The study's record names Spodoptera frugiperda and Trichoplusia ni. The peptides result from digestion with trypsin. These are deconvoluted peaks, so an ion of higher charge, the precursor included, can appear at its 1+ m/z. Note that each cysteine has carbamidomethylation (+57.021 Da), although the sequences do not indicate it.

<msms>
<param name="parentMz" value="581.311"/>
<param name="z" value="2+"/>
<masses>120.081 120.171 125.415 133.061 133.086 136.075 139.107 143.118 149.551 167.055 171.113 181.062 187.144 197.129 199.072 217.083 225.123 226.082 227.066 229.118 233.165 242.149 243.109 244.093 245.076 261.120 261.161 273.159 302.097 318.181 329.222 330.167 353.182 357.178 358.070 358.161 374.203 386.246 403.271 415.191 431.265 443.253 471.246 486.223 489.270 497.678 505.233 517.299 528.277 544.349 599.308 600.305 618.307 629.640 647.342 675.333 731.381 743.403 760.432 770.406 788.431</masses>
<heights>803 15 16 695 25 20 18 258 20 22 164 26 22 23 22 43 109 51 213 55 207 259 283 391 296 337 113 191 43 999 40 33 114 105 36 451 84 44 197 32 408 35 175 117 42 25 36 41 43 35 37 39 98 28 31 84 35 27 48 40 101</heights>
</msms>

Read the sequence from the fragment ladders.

Since the precursor at m/z 581.311 has charge 2+, its neutral mass is 1160.607 Da.

y series from the C-terminal end, starting value H2O + H+ (19.018):
y1 133.061: +114.043 = N
y2 261.120: +128.059 = Q
y3 374.203: +113.083 = L/I
Difference between MH+ and the last y ion: 787.41 = an open gap

b ladder as read from the N-terminus, with a proton (1.007) as the base:
b2 171.113: +170.106 = a gap (could be A + V, or G + L/I, in either order)
b3 318.181: +147.068 = F
b4 431.265: +113.084 = L/I
b5 544.349: +113.084 = L/I

The complement of y 374.203 lies 244.07 from b 544.349: a gap (could be D + E, or M(+15.99) + P, in either order)

From these steps alone: [170.106]FLL[244.07]LQN. L stands for leucine or isoleucine, which have the same mass.

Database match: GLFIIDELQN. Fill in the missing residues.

170.106 = GL (calculated 170.106)
244.07 = DE (calculated 244.070)
Total: 1160.608 Da calculated, 1160.607 Da from the precursor.

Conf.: 0.99
Fragment matches: 120.081 imm. F | 133.061 y1+ | 143.118 a2+ | 171.113 b2+ | 217.083 int(DE-CO) | 227.066 int(DE-H2O) | 229.118 int(ID) | 233.165 int(LF-CO) | 242.149 int(LQ) | 243.109 y2-H2O+ | 244.093 y2-NH3+ | 245.076 int(DE) | 261.120 y2+ | 261.161 int(LF) | 318.181 b3+ | 357.178 y3-NH3+ | 358.161 int(IDE) | 374.203 y3+ | 403.271 a4+ | 431.265 b4+ | 471.246 int(IIDE) | 486.223 y4-NH3+ | 489.270 int(FIID) | 544.349 b5+ | 770.406 b7-H2O+